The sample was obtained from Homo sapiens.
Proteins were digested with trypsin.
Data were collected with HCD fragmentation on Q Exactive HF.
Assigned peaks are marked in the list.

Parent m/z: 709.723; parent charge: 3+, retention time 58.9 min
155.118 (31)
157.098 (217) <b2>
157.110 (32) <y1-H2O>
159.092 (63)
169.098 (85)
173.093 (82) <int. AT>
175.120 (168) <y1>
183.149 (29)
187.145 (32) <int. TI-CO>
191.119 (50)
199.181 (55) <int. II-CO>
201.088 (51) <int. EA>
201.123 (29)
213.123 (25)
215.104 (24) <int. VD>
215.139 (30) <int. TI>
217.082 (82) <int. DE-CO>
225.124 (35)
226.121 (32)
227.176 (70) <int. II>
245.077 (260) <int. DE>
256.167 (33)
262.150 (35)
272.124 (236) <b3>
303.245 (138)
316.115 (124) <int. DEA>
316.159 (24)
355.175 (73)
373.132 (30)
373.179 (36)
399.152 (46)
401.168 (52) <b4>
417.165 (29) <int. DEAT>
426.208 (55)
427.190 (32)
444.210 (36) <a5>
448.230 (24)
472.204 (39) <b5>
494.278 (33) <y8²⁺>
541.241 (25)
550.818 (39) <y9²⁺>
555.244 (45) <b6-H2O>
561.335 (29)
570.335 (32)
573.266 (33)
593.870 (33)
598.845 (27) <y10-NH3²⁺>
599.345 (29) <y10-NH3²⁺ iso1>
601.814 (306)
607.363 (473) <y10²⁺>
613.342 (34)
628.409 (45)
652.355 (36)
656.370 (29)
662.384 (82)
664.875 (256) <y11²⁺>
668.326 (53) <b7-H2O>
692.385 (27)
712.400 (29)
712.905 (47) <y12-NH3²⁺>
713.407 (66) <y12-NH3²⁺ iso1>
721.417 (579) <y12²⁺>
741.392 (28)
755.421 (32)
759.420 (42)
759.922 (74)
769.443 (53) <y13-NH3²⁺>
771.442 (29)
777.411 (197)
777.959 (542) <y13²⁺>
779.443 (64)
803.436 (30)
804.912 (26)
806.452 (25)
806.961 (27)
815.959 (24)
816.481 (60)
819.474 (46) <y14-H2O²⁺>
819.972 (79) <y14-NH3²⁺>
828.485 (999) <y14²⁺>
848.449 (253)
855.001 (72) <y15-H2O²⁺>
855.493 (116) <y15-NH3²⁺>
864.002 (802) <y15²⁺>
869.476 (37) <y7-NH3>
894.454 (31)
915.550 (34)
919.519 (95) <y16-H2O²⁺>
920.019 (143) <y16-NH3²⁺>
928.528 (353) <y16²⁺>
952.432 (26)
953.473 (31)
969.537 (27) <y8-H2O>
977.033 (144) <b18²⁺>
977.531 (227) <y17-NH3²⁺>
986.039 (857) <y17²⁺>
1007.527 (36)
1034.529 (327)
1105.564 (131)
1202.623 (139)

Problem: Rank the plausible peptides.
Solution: GVDEATIIDILTKRNNAQR
Chance of being right: 99%